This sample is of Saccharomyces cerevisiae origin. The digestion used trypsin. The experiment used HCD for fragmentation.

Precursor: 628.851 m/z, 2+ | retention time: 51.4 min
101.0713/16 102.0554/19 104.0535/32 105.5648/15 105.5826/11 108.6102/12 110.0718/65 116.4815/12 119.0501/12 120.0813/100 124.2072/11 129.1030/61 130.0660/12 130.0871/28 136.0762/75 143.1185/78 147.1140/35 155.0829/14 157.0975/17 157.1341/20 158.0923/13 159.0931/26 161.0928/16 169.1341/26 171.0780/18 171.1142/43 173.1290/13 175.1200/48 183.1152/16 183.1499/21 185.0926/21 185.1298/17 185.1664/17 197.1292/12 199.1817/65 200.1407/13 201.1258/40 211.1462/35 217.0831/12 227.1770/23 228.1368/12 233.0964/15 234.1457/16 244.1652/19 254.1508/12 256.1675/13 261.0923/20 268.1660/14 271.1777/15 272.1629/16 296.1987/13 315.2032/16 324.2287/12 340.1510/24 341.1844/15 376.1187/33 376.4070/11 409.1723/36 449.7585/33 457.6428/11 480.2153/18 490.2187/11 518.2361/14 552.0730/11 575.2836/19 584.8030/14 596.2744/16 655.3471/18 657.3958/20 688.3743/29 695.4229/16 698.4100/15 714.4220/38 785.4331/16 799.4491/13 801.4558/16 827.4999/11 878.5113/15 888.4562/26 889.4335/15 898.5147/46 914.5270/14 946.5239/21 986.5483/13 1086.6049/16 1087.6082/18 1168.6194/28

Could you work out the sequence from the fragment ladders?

With m/z 628.851 and charge 2+, the precursor has a neutral mass of 1255.687 Da.

In the y series, reading runs from the C-terminus and begins at water plus a proton (19.018):
y1 147.1140: +128.0962 = K
y2 244.1652: +97.0512 = P
y3 315.2032: +71.0380 = A
y5 575.2836: +260.0804 = possibly E + M (order not shown)
y6 688.3743: +113.0907 = L/I
y7 801.4558: +113.0815 = L/I
y8 898.5147: +97.0589 = P
y10 1086.6049: +188.0902 = possibly S + T (order not shown)
MH+ - last y ion: 170.09 = possibly A + V, or G + L/I (order not shown)

Beginning at a proton (1.007), read the b ions from the N-terminus:
b2 171.1142: +170.1069 = possibly A + V, or G + L/I (order not shown)
b3 272.1629: +101.0487 = T

b 272.1629 plus y 898.5147 differs from the neutral mass plus two protons by 87.02 = S

Combined: [170.1069 Da]TSPLL[260.0804 Da]APK. These steps give only the mass of each gap. Leu and Ile weigh the same, so both are written L.

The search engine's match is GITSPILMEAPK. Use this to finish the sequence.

170.1069 = GI (calculated 170.106)
260.0804 = ME (calculated 260.083)
The peptide's calculated mass is 1255.685 Da.

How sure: confident, 99%
Explained peaks: 102.0554 [E immonium], 104.0535 [M immonium], 129.1030 [y1-H2O], 130.0871 [y1-NH3], 143.1185 [a2], 147.1140 [y1], 171.1142 [b2], 244.1652 [y2], 254.1508 [b3-H2O], 272.1629 [b3], 315.2032 [y3], 324.2287 [internal-PIL], 341.1844 [b4-H2O], 449.7585 [y8^2], 575.2836 [y5], 688.3743 [y6], 801.4558 [y7], 898.5147 [y8], 1086.6049 [y10], 1087.6082 [y10 iso1]